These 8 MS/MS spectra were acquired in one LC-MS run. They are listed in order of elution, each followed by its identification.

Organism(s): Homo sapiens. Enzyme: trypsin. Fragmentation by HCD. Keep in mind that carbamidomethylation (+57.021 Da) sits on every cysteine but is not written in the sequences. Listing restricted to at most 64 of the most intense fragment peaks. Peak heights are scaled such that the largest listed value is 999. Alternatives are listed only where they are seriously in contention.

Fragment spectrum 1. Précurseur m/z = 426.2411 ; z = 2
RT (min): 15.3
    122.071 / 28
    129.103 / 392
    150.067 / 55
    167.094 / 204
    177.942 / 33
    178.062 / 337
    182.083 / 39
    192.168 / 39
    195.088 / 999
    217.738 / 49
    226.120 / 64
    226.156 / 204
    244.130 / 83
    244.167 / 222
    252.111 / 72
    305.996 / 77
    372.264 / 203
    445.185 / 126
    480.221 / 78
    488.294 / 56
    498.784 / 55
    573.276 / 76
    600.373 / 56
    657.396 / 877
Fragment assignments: 129.10 -> y1-H2O; 167.09 -> a2; 195.09 -> b2; 226.16 -> y2-H2O; 244.13 -> internal-DK; 244.17 -> y2; 252.11 -> b3; 372.26 -> y3; 480.22 -> b5; 600.37 -> y5; 657.40 -> y6
Possible peptides: {"GHGLDKPK": "98%"}

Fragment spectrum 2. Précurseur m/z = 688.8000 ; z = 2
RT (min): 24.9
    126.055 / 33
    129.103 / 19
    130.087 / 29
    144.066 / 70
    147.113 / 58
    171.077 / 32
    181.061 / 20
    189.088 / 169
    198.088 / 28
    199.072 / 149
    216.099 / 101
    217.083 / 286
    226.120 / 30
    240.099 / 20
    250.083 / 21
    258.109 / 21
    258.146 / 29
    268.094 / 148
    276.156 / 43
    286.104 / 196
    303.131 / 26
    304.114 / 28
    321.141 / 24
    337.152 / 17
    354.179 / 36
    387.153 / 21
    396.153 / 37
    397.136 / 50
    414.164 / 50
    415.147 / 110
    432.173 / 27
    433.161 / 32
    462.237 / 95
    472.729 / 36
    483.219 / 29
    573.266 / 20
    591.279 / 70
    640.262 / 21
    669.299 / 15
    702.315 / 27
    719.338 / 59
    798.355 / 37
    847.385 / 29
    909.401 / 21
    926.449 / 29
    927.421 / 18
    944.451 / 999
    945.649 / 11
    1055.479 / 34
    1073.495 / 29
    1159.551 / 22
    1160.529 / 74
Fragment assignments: 129.10 -> y1-H2O; 130.09 -> y1-NH3; 147.11 -> y1; 189.09 -> a2; 199.07 -> b2-H2O; 217.08 -> b2; 226.12 -> internal-PQ; 240.10 -> internal-QE-H2O; 258.11 -> internal-QE; 258.15 -> y2-H2O; 276.16 -> y2; 286.10 -> b3-H2O; 304.11 -> b3; 354.18 -> internal-PQQ; 415.15 -> b4-H2O; 433.16 -> b4; 462.24 -> y3; 472.73 -> y7++; 483.22 -> internal-Q(+0.98)PQQ; 573.27 -> y4-H2O; 591.28 -> y4; 640.26 -> b6-H2O; 669.30 -> internal-PQQEW; 702.32 -> y5-NH3; 719.34 -> y5; 926.45 -> y7-H2O; 927.42 -> y7-NH3; 944.45 -> y7; 1055.48 -> y8-H2O; 1073.50 -> y8; 1160.53 -> y9
Possible peptides: {"DTSQ(+0.98)PQQEWEK": "85%"}

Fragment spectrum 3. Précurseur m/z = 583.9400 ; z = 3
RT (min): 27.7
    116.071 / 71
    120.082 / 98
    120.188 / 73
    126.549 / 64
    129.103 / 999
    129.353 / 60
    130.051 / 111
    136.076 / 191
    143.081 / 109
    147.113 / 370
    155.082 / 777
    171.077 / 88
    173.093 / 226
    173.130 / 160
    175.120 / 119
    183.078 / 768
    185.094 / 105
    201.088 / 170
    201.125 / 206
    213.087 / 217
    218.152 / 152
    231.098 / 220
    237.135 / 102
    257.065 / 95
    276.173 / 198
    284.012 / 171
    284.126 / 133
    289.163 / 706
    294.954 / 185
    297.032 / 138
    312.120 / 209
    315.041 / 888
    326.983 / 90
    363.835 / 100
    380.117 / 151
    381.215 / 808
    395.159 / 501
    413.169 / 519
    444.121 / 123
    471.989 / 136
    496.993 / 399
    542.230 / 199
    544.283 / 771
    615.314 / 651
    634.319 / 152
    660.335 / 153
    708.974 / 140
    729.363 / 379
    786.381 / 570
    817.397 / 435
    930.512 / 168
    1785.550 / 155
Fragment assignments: 120.08 -> Imm-F; 129.10 -> y1-H2O; 136.08 -> Imm-Y; 147.11 -> y1; 173.09 -> a2; 183.08 -> b2-H2O; 201.09 -> b2; 201.13 -> y2-NH3; 213.09 -> internal-ET-H2O; 218.15 -> y2; 231.10 -> internal-ET; 276.17 -> internal-FK; 312.12 -> b3-H2O; 381.22 -> y3; 413.17 -> b4-H2O; 544.28 -> y4; 615.31 -> y5; 729.36 -> y6; 786.38 -> y7
Possible peptides: {"EAETFKEQ(+0.98)GNAYYAK": "90%", "EAETFKEQGNAYYAK selected as M+1": "10%"}
The 1 Da shift has two readings: isotope or deamidation.

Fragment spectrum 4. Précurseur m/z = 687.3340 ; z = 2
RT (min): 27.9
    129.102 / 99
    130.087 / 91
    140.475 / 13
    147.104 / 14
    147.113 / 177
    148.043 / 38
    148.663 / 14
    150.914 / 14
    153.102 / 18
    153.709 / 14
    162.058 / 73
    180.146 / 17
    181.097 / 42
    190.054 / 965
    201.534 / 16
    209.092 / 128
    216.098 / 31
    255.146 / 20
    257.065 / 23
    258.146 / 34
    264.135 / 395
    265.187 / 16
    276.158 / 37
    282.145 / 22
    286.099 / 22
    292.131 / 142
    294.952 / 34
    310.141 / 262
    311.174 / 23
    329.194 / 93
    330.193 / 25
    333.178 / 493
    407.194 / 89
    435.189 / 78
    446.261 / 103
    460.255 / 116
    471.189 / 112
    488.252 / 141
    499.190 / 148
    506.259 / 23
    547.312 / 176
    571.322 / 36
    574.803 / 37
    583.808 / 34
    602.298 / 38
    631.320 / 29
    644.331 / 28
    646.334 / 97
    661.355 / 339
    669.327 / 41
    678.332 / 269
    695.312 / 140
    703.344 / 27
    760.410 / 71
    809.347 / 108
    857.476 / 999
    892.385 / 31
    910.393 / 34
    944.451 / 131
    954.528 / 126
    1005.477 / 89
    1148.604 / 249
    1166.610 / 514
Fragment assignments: 129.10 -> y1-H2O; 130.09 -> y1-NH3; 147.11 -> y1; 162.06 -> a1; 190.05 -> b1; 216.10 -> internal-NT; 258.15 -> y2-H2O; 276.16 -> y2; 311.17 -> internal-PVN; 333.18 -> y3; 446.26 -> y4; 499.19 -> b4-H2O; 547.31 -> y5; 583.81 -> y11-H2O++; 644.33 -> y6-NH3; 661.36 -> y6; 678.33 -> prec-H2O++; 695.31 -> b6-H2O; 809.35 -> b7-H2O; 857.48 -> y8; 910.39 -> b8-H2O; 954.53 -> y9; 1166.61 -> y11-H2O
Possible peptides: {"(+42.01)-M(+15.99)ETPPVNTIGEK": "99%"}

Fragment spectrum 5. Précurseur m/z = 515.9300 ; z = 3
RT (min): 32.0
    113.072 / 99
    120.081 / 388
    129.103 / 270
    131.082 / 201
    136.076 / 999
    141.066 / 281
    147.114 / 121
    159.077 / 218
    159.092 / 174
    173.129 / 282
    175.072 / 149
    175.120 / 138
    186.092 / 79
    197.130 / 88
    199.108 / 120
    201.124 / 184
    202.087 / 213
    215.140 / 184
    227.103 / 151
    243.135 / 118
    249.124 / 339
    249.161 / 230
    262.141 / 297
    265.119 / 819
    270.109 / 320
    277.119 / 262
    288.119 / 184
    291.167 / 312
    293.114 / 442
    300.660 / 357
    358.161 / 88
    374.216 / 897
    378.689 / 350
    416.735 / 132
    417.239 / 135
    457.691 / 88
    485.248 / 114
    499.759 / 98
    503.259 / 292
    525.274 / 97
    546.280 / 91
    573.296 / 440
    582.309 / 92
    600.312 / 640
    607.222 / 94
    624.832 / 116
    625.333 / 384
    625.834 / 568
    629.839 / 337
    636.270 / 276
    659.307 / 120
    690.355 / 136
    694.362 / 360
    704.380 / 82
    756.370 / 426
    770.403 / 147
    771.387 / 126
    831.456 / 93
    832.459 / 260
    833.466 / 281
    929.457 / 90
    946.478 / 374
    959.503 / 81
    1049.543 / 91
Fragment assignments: 120.08 -> Imm-F; 131.08 -> a2; 141.07 -> b2-H2O; 159.08 -> b2; 175.12 -> y1; 270.11 -> b3-H2O; 288.12 -> b3; 300.66 -> y6++; 374.22 -> y4; 485.25 -> y5-H2O; 499.76 -> y10++; 503.26 -> y5; 573.30 -> y11++; 600.31 -> y6; 629.84 -> y12++; 694.36 -> y13++; 704.38 -> b6; 929.46 -> b9-NH3; 946.48 -> b9
Possible peptides: {"GTELFRAGNPEGAAR": "99%"}

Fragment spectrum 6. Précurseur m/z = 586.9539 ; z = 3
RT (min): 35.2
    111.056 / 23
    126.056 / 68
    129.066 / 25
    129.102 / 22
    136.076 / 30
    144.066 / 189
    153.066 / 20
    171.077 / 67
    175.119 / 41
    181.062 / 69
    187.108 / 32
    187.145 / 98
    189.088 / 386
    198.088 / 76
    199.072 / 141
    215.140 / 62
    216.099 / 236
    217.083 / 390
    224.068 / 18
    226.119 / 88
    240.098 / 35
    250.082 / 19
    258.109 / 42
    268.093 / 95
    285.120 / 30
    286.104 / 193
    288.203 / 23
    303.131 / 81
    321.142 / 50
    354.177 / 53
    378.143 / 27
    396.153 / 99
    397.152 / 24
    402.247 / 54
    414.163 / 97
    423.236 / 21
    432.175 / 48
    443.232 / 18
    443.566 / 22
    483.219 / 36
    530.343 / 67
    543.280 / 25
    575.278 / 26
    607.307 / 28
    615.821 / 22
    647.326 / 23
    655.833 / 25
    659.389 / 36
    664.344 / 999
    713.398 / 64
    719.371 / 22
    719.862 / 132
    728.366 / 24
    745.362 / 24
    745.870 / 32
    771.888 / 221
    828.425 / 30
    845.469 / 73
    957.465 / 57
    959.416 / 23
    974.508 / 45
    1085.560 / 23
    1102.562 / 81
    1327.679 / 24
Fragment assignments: 175.12 -> y1; 189.09 -> a2; 198.09 -> internal-SQ-H2O; 199.07 -> b2-H2O; 216.10 -> internal-SQ; 217.08 -> b2; 226.12 -> internal-QP; 240.10 -> internal-QE-H2O; 258.11 -> internal-QE; 286.10 -> b3-H2O; 288.20 -> y2; 354.18 -> internal-QPQ; 402.25 -> y3; 414.16 -> b4-H2O; 423.24 -> y6++; 432.18 -> b4; 483.22 -> internal-PQQE; 530.34 -> y4; 543.28 -> y8-NH3++; 607.31 -> y9-NH3++; 615.82 -> y9++; 655.83 -> y10-NH3++; 659.39 -> y5; 664.34 -> y10++; 719.37 -> y11-H2O++; 719.86 -> y11-NH3++; 728.37 -> y11++; 771.89 -> y12++; 845.47 -> y6; 974.51 -> y7; 1102.56 -> y8; 1327.68 -> y10
Possible peptides: {"DTSQPQQEWEKNLR": "99%"}

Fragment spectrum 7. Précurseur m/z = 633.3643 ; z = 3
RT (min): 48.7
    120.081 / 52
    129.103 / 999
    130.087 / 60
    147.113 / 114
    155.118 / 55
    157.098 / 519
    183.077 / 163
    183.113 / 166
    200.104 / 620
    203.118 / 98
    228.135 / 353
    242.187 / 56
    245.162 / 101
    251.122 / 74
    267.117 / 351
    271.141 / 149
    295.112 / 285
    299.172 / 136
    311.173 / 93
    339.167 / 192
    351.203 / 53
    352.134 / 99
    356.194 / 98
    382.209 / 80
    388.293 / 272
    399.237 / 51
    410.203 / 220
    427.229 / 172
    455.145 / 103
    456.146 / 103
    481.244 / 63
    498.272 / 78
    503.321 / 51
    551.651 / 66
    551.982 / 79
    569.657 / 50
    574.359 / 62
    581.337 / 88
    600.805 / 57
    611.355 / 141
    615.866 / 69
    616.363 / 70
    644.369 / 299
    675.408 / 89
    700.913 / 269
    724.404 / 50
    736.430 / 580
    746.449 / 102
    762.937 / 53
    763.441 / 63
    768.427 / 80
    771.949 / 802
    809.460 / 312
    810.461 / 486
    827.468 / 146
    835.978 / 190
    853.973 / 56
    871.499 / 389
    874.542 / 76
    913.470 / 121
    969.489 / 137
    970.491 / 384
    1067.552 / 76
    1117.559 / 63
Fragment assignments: 129.10 -> a2; 130.09 -> y1-NH3; 147.11 -> y1; 157.10 -> b2; 200.10 -> internal-AQ; 228.14 -> b3; 242.19 -> internal-LK; 271.14 -> internal-AQA; 299.17 -> internal-VAQ; 339.17 -> b4-NH3; 356.19 -> b4; 388.29 -> y3; 399.24 -> a5; 410.20 -> b5-NH3; 427.23 -> b5; 481.24 -> b6-NH3; 498.27 -> b6; 503.32 -> y4; 574.36 -> y5; 581.34 -> y17+++; 611.36 -> b7; 644.37 -> y12++; 675.41 -> y6; 700.91 -> y13++; 736.43 -> y14++; 746.45 -> y7; 762.94 -> y15-H2O++; 763.44 -> y15-NH3++; 771.95 -> y15++; 827.47 -> y16-NH3++; 835.98 -> y16++; 871.50 -> y17++; 874.54 -> y8
Possible peptides: {"GVAQAALGNLEKATADLKK": "99%"}

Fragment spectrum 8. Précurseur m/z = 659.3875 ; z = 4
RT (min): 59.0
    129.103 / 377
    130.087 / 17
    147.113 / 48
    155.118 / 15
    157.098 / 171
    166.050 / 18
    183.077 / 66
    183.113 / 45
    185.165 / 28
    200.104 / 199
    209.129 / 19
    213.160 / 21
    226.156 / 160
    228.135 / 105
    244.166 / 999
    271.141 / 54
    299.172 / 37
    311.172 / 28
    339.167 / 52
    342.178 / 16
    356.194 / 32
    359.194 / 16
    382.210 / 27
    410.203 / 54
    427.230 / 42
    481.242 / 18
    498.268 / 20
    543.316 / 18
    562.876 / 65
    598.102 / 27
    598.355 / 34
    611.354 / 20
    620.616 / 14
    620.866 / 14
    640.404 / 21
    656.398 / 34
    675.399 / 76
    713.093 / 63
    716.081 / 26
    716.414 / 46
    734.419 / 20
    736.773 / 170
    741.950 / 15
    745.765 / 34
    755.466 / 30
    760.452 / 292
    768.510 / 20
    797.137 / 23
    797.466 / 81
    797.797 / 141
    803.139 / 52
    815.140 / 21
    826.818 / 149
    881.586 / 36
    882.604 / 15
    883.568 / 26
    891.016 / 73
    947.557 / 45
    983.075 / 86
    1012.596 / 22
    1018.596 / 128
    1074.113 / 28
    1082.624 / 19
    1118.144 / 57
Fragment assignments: 129.10 -> a2; 130.09 -> y1-NH3; 147.11 -> y1; 157.10 -> b2; 185.17 -> internal-VL-CO; 200.10 -> internal-AQ; 213.16 -> internal-VL; 226.16 -> y2-H2O; 228.14 -> b3; 244.17 -> y2; 271.14 -> internal-AQA; 299.17 -> internal-VAQ; 339.17 -> b4-NH3; 342.18 -> internal-AQAA; 356.19 -> b4; 359.19 -> y3; 410.20 -> b5-NH3; 427.23 -> b5; 481.24 -> b6-NH3; 498.27 -> b6; 543.32 -> y5; 562.88 -> y10++; 611.35 -> b7; 656.40 -> y6; 675.40 -> y19+++; 713.09 -> y20+++; 736.77 -> y21+++; 741.95 -> y14++; 755.47 -> y7; 760.45 -> y22+++; 797.80 -> b24+++; 803.14 -> y23+++; 826.82 -> y24+++; 883.57 -> y8; 1012.60 -> y19++
Possible peptides: {"GVAQAALGNLEKATADLKKVLAIDPK": "99%"}